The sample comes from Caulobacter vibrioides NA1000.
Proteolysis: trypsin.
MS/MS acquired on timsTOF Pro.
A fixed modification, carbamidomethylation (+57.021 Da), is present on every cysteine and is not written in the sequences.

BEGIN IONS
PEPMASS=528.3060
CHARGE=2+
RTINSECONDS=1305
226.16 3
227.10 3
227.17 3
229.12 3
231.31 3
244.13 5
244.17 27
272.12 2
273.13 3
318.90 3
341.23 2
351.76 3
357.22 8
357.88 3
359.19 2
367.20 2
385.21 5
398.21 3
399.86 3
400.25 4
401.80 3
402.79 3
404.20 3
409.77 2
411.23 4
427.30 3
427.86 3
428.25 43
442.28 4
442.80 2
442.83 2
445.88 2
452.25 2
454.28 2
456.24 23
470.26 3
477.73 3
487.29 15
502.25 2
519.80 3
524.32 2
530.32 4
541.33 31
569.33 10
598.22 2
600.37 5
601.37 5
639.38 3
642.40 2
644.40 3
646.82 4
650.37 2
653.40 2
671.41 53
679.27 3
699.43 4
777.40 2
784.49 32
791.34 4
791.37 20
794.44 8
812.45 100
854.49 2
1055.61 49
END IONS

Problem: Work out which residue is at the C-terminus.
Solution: K, that is, lysine.

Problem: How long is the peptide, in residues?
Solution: Length: 10 residues.

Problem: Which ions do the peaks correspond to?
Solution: 244.17 y2 +PK; 359.19 y3 +D; 487.29 y4 +K; 600.37 y5 +I; 671.41 y6 +A; 784.49 y7 +I; 442.28 y8^2 +V; 272.12 b3 +N(deam)GV; 385.21 b4 +I; 456.24 b5 +A; 569.33 b6 +I; 812.45 b8 +KD; 470.26 y4-NH3; 653.40 y6-H2O; 367.20 b4-H2O; 794.44 b8-H2O; 398.21 b8-NH3^2; 244.13 a3; 428.25 a5; 541.33 a6; 1055.61 precursor

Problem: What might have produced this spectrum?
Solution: N(deam)GVIAIKDPK (0.98)